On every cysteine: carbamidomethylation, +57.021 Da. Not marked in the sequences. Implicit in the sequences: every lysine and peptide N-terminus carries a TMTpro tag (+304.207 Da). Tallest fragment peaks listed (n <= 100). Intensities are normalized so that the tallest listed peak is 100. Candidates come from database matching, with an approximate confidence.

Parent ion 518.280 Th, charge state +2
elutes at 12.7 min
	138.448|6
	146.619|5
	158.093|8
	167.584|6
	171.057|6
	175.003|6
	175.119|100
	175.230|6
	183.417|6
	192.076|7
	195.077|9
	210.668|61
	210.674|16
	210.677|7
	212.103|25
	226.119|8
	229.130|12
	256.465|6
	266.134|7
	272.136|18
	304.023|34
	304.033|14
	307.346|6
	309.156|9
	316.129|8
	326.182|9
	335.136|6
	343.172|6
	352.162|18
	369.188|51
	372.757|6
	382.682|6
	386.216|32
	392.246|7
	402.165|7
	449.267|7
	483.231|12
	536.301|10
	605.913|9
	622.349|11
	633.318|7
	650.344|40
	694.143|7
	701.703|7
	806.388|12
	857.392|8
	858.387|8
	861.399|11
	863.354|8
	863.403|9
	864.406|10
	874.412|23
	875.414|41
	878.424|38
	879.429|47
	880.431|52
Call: SGSNPNR 0.95
Mods: only the fixed ones
Calculated mass: 1034.5430 Da
Source protein: DNA repair protein XRCC1 (Xrcc1, Q9ESZ0)
Residues: 103-109
Taxon: Rattus norvegicus
Residues whose order the peaks leave open: P5-N6
Assignments:
y1-NH3	158.09
y1	175.12
y2-NH3	272.14
y3-NH3	369.19
y3	386.22
b1	392.25
b2	449.27
y4-NH3	483.23
b3	536.30
a4	622.35
b4-NH3	633.32
b4	650.34

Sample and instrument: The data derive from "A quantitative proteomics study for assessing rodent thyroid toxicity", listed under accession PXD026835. Sample species: Rattus norvegicus. Experimental condition: strain: Wistar (RjHan:WI), male; material: liver; fraction: 2. The digestion used trypsin. The spectra come from Q Exactive HF, and fragmentation was by HCD.